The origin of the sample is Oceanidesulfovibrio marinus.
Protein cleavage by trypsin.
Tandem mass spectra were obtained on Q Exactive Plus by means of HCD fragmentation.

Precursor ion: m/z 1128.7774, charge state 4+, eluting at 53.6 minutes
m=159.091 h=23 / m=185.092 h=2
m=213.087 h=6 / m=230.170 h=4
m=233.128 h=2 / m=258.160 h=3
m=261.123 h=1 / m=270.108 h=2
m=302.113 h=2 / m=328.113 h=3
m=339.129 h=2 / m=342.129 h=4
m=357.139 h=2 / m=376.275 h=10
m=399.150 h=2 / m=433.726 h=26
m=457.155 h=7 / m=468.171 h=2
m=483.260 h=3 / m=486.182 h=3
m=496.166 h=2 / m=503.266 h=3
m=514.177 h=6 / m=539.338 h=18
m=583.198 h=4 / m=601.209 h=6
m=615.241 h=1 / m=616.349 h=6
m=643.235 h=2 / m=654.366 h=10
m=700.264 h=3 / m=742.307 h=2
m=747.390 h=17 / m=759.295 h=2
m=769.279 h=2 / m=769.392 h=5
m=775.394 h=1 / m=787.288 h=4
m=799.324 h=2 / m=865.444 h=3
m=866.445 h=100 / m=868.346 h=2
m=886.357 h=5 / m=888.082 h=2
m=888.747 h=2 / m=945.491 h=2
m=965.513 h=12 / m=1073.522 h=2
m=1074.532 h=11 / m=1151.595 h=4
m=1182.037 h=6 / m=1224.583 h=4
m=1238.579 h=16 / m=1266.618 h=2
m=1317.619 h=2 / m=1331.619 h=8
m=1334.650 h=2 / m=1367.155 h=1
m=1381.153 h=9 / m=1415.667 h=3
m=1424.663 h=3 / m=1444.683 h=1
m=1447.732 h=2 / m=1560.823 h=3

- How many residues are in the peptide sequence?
  It has 36 residues.

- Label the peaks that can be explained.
  376.275 [y(1) +K[TMT6plex]]; 539.338 [y(2) +Y]; 654.366 [y(3) +D]; 769.392 [y(4) +D]; 866.445 [y(5) +P]; 433.726 [y(5)++]; 965.513 [y(6) +V]; 483.260 [y(6)++]; 1151.595 [y(7) +W]; 1266.618 [y(8) +D]; 503.266 [b(3) +[TMT6plex]-GSE]; 616.349 [b(4) +I]; 747.390 [b(5) +M]; 945.491 [b(7) +PT]; 1074.532 [b(8) +E]; 1334.650 [b(10) +PY]; 1447.732 [b(11) +L]; 1560.823 [b(12) +L]; 1182.037 [b(20)++]; 1238.579 [b(21)++ +I]; 1331.619 [b(22)++ +W]; 1381.153 [b(23)++ +V]; 1424.663 [b(24)++ +S]; 1415.667 [b(24)-H2O++]; 185.092 [internal-PD-CO]; 213.087 [internal-PD]; 233.128 [internal-PY-CO]; 261.123 [internal-PY]; 270.108 [internal-GPD]; 302.113 [internal-DW]; 328.113 [internal-PDD]; 342.129 [internal-PDE]; 357.139 [internal-SGPD]; 399.150 [internal-GPDE]; 457.155 [internal-PDED]; 643.235 [internal-PDEDW]; 742.307 [internal-PDEDWV]; 159.091 [imm W]; 230.170 [tag ion]

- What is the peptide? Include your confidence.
  [TMT6plex]-GSEIMPTEPYLLGSHSGC[Carbamidomethyl]C[Carbamidomethyl]GIWVSGPDEDWVPDDYK[TMT6plex] - 99%